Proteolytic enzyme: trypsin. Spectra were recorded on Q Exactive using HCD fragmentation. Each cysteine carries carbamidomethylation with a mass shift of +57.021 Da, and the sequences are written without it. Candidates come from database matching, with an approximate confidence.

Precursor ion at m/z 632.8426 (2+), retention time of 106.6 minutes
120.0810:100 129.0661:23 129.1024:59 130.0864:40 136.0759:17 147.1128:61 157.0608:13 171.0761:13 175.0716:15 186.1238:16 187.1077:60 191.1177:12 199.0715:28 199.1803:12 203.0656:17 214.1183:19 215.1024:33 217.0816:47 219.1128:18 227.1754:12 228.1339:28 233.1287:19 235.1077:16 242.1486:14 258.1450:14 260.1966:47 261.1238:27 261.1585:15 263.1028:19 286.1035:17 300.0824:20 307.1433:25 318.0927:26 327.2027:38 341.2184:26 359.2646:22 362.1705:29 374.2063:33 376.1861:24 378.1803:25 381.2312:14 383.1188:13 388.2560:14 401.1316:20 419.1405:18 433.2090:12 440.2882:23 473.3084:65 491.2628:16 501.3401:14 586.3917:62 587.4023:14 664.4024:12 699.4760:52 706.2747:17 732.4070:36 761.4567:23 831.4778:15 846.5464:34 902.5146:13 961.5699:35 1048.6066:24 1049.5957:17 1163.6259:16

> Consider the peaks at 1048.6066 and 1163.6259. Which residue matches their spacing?
The two peaks differ by 115.0193; this matches asparagine (N) with deamidation, residue mass 115.0269.

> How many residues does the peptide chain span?
It has 11 residues.

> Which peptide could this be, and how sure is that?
{"TN[+0.9840]SDFLINVLK": "firm, 99%"}

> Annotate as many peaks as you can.
immonium F (120.0810); y1-H2O (129.1024); y1-NH3 (130.0864); y1 (147.1128); int(N[+0.9840]S-CO) (175.0716); int(NV-CO) (186.1238); b2-H2O (199.0715); int(LI-CO) (199.1803); int(N[+0.9840]S) (203.0656); int(NV) (214.1183); b2 (217.0816); int(LI) (227.1754); int(IN) (228.1339); int(DF-CO) (235.1077); y2 (260.1966); int(FL) (261.1585); int(DF) (263.1028); b3-H2O (286.1035); int(N[+0.9840]SD-H2O) (300.0824); int(N[+0.9840]SD) (318.0927); int(INV) (327.2027); int(LIN) (341.2184); y3 (359.2646); int(DFL) (376.1861); b4-H2O (401.1316); b4 (419.1405); int(LINV) (440.2882); y4 (473.3084); y5 (586.3917); y6 (699.4760); y7 (846.5464); y8 (961.5699); y9 (1048.6066); y10 (1163.6259)

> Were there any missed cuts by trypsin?
Zero missed sites.